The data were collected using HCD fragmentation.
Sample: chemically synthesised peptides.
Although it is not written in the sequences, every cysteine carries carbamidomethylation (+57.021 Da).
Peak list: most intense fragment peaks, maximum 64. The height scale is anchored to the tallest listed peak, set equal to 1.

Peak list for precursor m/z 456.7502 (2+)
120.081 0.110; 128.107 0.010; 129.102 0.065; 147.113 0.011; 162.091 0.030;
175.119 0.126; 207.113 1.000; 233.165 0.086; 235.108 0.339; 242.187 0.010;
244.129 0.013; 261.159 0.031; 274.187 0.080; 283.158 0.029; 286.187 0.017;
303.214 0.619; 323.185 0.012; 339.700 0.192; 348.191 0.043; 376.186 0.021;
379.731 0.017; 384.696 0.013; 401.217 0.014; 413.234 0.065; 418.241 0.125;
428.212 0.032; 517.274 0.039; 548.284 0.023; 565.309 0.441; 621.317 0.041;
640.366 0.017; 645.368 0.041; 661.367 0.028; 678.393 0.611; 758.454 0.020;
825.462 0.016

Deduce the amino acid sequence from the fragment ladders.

The precursor's neutral mass is 911.486 Da, given m/z 456.7502 and charge 2+.

Stepping through the y ions from the C-terminus, beginning from water plus a proton (19.018):
y1 175.119: +156.101 = R
y2 303.214: +128.095 = K
y3 418.241: +115.027 = D
y4 565.309: +147.068 = F
y5 678.393: +113.084 = L/I
y6 825.462: +147.069 = F
Interval from the last y ion to the full peptide (MH+): 87.03 = S

Start at 1.007 (a proton) and follow the b series from the N-terminus:
b2 235.108: +234.101 = a gap consistent with A + Y, or F + S, or H + P
b3 348.191: +113.083 = L/I

The matched sequence, SFLFDKR, has a theoretical mass of 911.487 Da. The masses do not tell L from I, so that choice is not read from the ladders.

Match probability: 99%
Peak labels: 207.113 a2, 303.214 y2, 678.393 y5, 565.309 y4, 235.108 b2, 339.700 y5(2+), 175.119 y1, 418.241 y3, 120.081 imm(F), 233.165 int FL-CO, 413.234 y6(2+), 348.191 b3, 261.159 int FL, 283.158 y4(2+), 661.367 y5-NH3, 548.284 y4-NH3, 376.186 int LFD, 286.187 y2-NH3, 825.462 y6, 401.217 y3-NH3, 244.129 int DK